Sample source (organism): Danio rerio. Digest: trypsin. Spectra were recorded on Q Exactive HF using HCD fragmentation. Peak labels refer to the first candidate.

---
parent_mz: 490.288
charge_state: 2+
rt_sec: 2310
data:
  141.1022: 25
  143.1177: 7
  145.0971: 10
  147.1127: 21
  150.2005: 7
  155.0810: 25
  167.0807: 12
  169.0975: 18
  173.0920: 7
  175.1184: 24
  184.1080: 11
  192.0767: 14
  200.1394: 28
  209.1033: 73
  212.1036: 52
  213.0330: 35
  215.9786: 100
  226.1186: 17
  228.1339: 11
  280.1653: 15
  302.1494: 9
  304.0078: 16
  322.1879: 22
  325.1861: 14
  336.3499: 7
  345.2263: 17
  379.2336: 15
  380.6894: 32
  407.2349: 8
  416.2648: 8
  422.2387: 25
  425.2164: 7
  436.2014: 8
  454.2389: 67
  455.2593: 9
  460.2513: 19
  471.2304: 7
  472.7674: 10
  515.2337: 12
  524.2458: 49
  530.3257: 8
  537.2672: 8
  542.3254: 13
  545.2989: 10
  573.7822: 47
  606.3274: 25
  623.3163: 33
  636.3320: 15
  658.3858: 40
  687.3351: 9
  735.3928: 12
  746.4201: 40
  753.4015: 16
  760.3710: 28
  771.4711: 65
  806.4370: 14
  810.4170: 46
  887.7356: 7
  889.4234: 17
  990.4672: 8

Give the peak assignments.
175.1184 [y1], 416.2648 [y3], 545.2989 [y4], 658.3858 [y5], 771.4711 [y6], 209.1033 [b2], 322.1879 [b3]

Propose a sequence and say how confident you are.
#1 AHLLELQR | 0.99

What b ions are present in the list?
b2 and b3.